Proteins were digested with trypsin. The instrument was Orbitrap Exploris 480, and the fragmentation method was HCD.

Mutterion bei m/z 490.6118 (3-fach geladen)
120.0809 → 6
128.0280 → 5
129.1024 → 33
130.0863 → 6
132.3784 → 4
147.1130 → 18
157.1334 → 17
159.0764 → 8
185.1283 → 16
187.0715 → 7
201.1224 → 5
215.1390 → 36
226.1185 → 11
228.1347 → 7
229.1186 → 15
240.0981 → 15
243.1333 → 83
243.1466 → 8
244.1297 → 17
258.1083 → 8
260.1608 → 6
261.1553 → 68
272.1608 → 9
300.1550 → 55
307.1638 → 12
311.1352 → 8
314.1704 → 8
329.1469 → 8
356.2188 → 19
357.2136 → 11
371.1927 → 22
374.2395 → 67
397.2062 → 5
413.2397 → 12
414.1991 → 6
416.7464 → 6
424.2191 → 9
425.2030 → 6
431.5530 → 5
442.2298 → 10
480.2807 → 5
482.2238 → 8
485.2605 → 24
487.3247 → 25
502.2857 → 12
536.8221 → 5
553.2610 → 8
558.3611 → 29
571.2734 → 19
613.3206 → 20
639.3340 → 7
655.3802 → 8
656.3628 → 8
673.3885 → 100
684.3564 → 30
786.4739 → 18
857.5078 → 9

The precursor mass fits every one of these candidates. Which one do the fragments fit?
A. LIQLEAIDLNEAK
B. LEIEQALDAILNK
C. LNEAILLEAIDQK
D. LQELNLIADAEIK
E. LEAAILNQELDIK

B fits best. Match counts for b and y ions: 1 for A, 13 for B, 2 for C, 2 for D and 3 for E.

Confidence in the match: 0.99
Identified fragments: 673.3885: y_6; 243.1333: b_2; 261.1553: y_2; 374.2395: y_3; 300.1550: ALD internal; 215.1390: a_2; 129.1024: y_1-H2O; 684.3564: b_6; 558.3611: y_5; 487.3247: y_4; 485.2605: b_4; 371.1927: IEQ internal; 613.3206: b_5; 356.2188: b_3; 786.4739: y_7; 147.1130: y_1; 157.1334: AL-CO internal; 244.1297: y_2-NH3; 185.1283: AL internal; 240.0981: EQ-H2O internal; 229.1186: LD internal; 413.2397: LDAI internal; 357.2136: y_3-NH3; 442.2298: IEQA internal; 857.5078: y_8; 656.3628: y_6-NH3; 655.3802: y_6-H2O; 243.1466: y_2-H2O; 258.1083: EQ internal; 159.0764: DA-CO internal; 329.1469: EQA internal; 311.1352: EQA-H2O internal; 228.1347: LN internal; 187.0715: DA internal; 130.0863: y_1-NH3; 201.1224: LD-CO internal